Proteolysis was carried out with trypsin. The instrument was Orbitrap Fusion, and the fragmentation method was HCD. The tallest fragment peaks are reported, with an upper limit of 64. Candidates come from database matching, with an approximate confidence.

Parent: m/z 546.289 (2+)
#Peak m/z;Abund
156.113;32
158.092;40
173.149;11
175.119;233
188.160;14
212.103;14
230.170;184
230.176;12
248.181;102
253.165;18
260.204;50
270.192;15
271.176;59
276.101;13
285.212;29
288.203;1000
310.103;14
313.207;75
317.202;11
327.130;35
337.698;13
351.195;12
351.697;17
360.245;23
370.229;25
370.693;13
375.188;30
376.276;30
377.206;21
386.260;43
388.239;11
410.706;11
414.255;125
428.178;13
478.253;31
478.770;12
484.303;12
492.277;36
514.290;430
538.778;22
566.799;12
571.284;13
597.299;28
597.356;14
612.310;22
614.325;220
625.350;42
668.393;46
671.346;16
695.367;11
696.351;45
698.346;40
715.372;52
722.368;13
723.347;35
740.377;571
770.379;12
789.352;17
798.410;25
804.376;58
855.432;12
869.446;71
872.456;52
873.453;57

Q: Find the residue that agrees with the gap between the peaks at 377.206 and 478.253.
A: The difference is 101.047, which corresponds to threonine (T), residue mass 101.048.

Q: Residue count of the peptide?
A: The peptide has 7 residues.

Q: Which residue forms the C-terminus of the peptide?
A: R (arginine).

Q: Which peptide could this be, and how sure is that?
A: [TMT6plex]-M[Oxidation]TPNDIR - fairly high

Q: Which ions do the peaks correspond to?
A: 158.092: y1-NH3, 175.119: y1, 212.103: internal-PN, 230.170: tag ion, 270.192: y2-H2O, 271.176: y2-NH3, 288.203: y2, 327.130: internal-PND, 377.206: b1, 414.255: b2-CH4SO, 428.178: internal-TPND, 478.253: b2, 514.290: precursor-CH4SO++, 597.299: y5-NH3, 614.325: y5, 625.350: b4-CH4SO, 698.346: y6-NH3, 715.372: y6, 740.377: b5-CH4SO, 804.376: b5

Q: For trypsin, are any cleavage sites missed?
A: Zero.

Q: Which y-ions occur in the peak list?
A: y1, y2, y5 and y6.

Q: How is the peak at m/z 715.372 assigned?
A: The peak at m/z 715.372 is assigned to y6, which represents the last 6 residues (TPNDIR), charge 1+.